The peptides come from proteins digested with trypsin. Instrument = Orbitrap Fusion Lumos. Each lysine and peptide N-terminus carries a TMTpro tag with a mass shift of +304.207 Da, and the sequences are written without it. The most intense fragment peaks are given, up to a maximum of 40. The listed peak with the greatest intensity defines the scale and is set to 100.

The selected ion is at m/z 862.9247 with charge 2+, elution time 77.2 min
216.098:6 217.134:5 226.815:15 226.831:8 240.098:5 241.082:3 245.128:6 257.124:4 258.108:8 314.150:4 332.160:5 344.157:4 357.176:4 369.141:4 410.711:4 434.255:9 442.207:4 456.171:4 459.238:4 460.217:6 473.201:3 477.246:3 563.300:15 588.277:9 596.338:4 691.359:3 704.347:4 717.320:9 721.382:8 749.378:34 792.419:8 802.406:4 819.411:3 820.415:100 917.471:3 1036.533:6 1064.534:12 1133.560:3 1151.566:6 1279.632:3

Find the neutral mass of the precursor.
1723.835 Da, found by subtracting 1.00728 from the m/z and multiplying the difference by 2.

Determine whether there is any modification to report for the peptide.
No.

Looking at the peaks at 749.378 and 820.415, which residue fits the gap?
The observed gap, 71.037, agrees with the residue mass of alanine (A), 71.037.

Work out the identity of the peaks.
b_1 = 434.255, b_2 = 563.300, b_3 = 749.378, b_4 = 820.415, b_5 = 917.471, b_6 = 1064.534, b_7 = 1151.566, b_8 = 1279.632, b_4-H2O = 802.406, b_7-H2O = 1133.560, a_3 = 721.382, a_4 = 792.419, internal SQ = 216.098, internal PF-CO = 217.134, internal QE-H2O = 240.098, internal PF = 245.128, internal QQ = 257.124, internal QE = 258.108, internal PFS-H2O = 314.150, internal PFS = 332.160, internal SQQ = 344.157, internal QEV = 357.176, internal PFSQ = 460.217, internal SQQE = 473.201, internal PFSQQ = 588.277, internal PFSQQE = 717.320

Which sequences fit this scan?
EEWAPFSQQEVA [confident]

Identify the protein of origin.
Uncharacterized conserved (Bd1075, Q6MNZ7), residues 304 to 315.

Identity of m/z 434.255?
The peak at m/z 434.255 is b_1: the first residue (E), charge 1+.

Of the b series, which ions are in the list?
b1, b2, b3, b4, b5, b6, b7 and b8.

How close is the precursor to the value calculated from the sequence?
The error is -1.7 ppm, given a calculated m/z of 862.9262.